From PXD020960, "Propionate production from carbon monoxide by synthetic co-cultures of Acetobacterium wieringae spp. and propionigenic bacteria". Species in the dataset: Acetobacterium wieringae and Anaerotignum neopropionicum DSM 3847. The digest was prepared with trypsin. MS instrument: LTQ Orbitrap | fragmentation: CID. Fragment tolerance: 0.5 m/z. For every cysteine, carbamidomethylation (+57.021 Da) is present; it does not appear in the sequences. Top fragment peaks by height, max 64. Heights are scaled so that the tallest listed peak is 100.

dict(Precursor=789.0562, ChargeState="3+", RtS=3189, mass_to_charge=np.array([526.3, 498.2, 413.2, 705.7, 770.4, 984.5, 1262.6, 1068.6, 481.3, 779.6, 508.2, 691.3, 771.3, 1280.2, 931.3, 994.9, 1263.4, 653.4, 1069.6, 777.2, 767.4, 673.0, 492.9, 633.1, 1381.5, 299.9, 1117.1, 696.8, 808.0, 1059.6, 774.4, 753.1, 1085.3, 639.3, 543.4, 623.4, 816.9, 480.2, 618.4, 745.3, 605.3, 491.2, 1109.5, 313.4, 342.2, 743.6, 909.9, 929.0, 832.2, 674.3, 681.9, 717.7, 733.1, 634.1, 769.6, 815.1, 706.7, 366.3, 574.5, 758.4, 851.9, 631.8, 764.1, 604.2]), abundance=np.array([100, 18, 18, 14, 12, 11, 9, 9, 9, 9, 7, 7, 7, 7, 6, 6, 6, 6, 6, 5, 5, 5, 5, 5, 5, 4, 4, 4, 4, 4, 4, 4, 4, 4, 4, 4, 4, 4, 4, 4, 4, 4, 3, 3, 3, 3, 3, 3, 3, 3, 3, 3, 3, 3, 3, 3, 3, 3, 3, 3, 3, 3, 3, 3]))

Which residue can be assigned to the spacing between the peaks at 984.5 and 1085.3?
The observed gap, 100.8, agrees with the residue mass of threonine (T), 101.0.

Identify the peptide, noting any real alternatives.
NDNFLEVVEGYTPLQAVEEAK
Confidence: 99%

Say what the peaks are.
491.2 b4 | 543.4 y10(2+) | 604.2 b5 | 653.4 y12(2+) | 691.3 b12(2+) | 733.1 b6 | 767.4 y14(2+) | 774.4 y7 | 816.9 y15(2+) | 832.2 b7 | 931.3 b8 | 984.5 y9 | 1068.6 y19(2+) | 1085.3 y10 | 1262.6 b11-H2O | 1381.5 b12

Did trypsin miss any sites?
No missed cleavages.

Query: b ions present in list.
b4, b5, b6, b7, b8 and b12.

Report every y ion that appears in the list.
y7, y9, y10, y12, y14, y15 and y19.

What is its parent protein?
Molybdopterin-dependent oxidoreductase (FXB42_01835, A0A5D0WW32, Acetobacterium wieringae), residues 546 to 566; number of other genes with the same peptide: 1.